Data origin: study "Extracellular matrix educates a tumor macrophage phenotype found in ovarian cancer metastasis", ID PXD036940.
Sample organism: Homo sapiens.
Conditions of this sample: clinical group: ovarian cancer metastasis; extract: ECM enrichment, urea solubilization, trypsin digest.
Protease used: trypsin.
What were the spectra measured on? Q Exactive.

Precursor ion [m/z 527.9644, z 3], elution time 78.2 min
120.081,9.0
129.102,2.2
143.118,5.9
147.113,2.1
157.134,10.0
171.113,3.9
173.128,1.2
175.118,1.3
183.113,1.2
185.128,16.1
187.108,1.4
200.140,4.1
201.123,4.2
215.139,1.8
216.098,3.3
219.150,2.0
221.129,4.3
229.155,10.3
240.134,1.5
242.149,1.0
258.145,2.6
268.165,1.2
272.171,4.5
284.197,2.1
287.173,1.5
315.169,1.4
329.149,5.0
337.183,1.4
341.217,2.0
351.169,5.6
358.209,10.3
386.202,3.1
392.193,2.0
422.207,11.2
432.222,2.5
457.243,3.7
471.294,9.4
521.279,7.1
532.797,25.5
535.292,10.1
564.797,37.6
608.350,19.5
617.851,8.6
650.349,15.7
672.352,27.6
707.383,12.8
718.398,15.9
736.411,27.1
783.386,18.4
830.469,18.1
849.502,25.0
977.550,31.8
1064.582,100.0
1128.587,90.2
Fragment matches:
129.102 y(1)-H2O
143.118 int(AV-CO)
147.113 y(1)
157.134 a(2)
171.113 int(AV)
173.128 int(IS-CO)
183.113 int(IS-H2O)
185.128 b(2)
201.123 int(IS)
216.098 int(SGA)
240.134 int(GIS-H2O)
242.149 int(IQ)
258.145 int(GIS)
284.197 b(3)
287.173 y(3)-CH4SO
315.169 int(GISG)
341.217 b(4)
351.169 y(3)
358.209 y(4)-CH4SO
392.193 y(7)-NH3++
422.207 y(4)
471.294 y(5)-CH4SO
521.279 y(10)++
532.797 y(11)-CH4SO++
535.292 y(5)
564.797 y(11)++
608.350 y(6)-CH4SO
672.352 y(6)
736.411 y(7)-CH4SO
783.386 y(7)-NH3
977.550 y(10)-CH4SO
1064.582 y(11)-CH4SO
1128.587 y(11)
Candidates, best first:
1. IAVGISGAIQHLAGM[Oxidation]K, almost certain, 99%
Modified residues: oxidation on M15 | Elemental formula: C69H120N20O20S | Precursor error: +0.3 ppm | Intensity explained: 77% | Protein: Electron transfer flavoprotein subunit alpha, mitochondrial (ETFA, P13804) | Observed mass: 1580.871 Da | Specificity: one end was not made by the enzyme | Order not fixed by the main ion series: I1-A2, G7-Q10, G14-M15